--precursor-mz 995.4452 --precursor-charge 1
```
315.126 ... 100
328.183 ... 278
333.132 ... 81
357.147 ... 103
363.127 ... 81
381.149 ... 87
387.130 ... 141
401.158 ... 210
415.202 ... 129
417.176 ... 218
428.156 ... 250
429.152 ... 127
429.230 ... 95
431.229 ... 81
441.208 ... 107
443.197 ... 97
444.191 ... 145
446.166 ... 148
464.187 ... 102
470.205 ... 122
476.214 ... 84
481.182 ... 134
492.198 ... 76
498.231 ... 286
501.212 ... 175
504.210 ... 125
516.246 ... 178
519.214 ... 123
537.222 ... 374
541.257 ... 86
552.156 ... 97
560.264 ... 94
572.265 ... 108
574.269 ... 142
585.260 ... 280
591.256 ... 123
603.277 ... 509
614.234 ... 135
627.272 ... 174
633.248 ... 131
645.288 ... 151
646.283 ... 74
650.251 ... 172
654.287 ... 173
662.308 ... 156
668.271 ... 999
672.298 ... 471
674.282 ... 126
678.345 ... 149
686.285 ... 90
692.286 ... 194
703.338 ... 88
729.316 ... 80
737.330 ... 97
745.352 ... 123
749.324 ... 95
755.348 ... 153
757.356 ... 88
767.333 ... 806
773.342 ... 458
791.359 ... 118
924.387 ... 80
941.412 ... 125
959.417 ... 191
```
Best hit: EVVMGSSTW
Estimated probability: 0.99
Modified residues: none
Formula: C43H66N10O15S
Calculated mass: 994.4430 Da
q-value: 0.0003
Taxon: Homo sapiens
Neutral mass: 994.438 Da
Residues whose order the peaks leave open: E1-V2, S7-T8
Peaks accounted for: y5 537.222, y6 668.271, y7 767.333, b3 328.183, b5 516.246, b6 603.277, b8 791.359, y5-H2O 519.214, y6-H2O 650.251, y7-H2O 749.324, b4-H2O 441.208, b5-H2O 498.231, b6-H2O 585.260, b7-H2O 672.298, b8-H2O 773.342, internal MGSS 363.127

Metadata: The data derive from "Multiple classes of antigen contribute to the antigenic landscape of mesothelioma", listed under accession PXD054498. Source organism: Homo sapiens. Conditions of this sample: material: pleural effusion cells; clinical group: epithelioid malignant pleural mesothelioma; extract: HLA class I peptides (W6/32 immunoprecipitation). Was there a digestion step? No, the peptides were measured without protease treatment. The mass spectrometer was Bruker Daltonics timsTOF series.